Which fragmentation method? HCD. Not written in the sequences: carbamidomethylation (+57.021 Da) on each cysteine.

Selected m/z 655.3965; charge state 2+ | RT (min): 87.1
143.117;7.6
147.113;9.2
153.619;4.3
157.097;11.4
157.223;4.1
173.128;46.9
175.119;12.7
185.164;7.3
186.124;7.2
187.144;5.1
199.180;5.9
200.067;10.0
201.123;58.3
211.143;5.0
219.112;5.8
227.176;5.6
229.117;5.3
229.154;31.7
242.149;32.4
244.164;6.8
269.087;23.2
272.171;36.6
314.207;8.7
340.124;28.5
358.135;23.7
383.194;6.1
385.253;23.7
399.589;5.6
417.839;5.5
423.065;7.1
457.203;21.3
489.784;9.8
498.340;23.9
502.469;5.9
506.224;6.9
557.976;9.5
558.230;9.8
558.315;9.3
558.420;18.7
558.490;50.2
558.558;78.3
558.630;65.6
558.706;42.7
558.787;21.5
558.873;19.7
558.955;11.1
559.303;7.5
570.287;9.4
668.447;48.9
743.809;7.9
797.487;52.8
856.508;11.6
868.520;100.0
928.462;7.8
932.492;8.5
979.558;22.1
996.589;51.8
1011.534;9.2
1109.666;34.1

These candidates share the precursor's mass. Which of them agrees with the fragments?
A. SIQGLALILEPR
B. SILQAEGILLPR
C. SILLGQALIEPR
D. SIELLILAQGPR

Answer B: SILQAEGILLPR.

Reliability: high, 99%
Assigned peaks:
173.13 → a2
175.12 → y1
199.18 → internal IL-CO
201.12 → b2
211.14 → internal LP
227.18 → internal IL
242.15 → internal LQ
272.17 → y2
314.21 → b3
385.25 → y3
489.78 → y9-H2O^2+
498.34 → y4
668.45 → y6
797.49 → y7
868.52 → y8
979.56 → y9-NH3
996.59 → y9
1109.67 → y10